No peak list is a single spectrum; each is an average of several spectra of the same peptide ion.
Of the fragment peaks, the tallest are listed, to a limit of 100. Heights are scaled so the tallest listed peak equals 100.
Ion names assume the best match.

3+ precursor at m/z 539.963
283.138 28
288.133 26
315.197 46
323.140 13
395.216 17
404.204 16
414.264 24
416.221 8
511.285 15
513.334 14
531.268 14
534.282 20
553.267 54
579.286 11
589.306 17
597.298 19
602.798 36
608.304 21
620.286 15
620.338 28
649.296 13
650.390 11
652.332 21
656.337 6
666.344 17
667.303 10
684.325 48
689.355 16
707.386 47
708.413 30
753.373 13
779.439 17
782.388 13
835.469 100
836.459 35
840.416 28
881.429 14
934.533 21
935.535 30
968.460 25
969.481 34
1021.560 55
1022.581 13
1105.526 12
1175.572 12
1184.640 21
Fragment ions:
| m/z | ion |
|---|---|
| 315.197 | y3 |
| 414.264 | y4 |
| 513.334 | y5 |
| 650.390 | y6 |
| 835.469 | y9 |
| 934.533 | y10 |
| 1021.560 | y11 |
| 511.285 | y11^2+ |
| 1184.640 | y12 |
| 666.344 | y13^2+ |
| 597.298 | b5 |
| 684.325 | b6 |
| 840.416 | b8 |
| 968.460 | b10 |
| 1105.526 | b11 |
| 553.267 | b11^2+ |
| 602.798 | b12^2+ |
| 652.332 | b13^2+ |
| 416.221 | b4-H2O |
| 579.286 | b5-H2O |
| 667.303 | b6-NH3 |
| 656.337 | a6 |
| 534.282 | p-NH3^3+ |
| 323.140 | internal GAGH |
| 836.459 | y9 M+1 |
| 1022.581 | y11 M+1 |
Putative peptide: KASFYSVGAGHVVPAK (99%)
PTMs: none; Bond coverage: 10 of 15

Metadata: The sample was taken from Zea mays. How were the ions fragmented? By CID.